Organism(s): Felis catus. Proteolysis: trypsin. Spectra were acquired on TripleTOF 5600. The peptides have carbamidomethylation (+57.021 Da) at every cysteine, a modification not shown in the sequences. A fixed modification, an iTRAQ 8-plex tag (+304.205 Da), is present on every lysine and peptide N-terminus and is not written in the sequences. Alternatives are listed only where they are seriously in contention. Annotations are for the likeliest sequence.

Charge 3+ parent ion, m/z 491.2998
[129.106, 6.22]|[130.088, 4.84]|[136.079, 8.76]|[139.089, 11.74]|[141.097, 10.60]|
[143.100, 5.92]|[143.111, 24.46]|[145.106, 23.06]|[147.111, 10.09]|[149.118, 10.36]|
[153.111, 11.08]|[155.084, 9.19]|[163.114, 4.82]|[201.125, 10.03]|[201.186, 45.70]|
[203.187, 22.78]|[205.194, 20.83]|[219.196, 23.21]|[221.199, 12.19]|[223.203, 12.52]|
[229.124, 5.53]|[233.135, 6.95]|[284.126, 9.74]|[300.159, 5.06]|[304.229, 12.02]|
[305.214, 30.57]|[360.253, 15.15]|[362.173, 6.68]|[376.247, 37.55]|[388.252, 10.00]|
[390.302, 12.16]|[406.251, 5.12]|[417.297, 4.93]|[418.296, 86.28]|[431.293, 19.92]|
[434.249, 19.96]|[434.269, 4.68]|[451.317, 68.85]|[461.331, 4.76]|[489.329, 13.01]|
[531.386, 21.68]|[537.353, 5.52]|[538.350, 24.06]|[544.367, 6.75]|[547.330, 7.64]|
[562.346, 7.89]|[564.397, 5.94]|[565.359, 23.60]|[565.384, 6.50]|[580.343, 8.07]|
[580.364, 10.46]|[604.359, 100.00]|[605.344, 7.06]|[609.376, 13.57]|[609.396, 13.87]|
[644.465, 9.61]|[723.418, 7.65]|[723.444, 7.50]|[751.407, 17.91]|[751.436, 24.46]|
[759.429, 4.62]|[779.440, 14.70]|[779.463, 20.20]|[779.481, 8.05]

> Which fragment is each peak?
y1 +K at 451.317; y2 +E at 580.364; b1 +I at 418.296; b2 +F at 565.359; b4 +VD at 779.463; y2-H2O at 562.346; a1 at 390.302; cleaved tag at 305.214

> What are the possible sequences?
IFVDIEK, 99%

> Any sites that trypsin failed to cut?
No missed cleavages.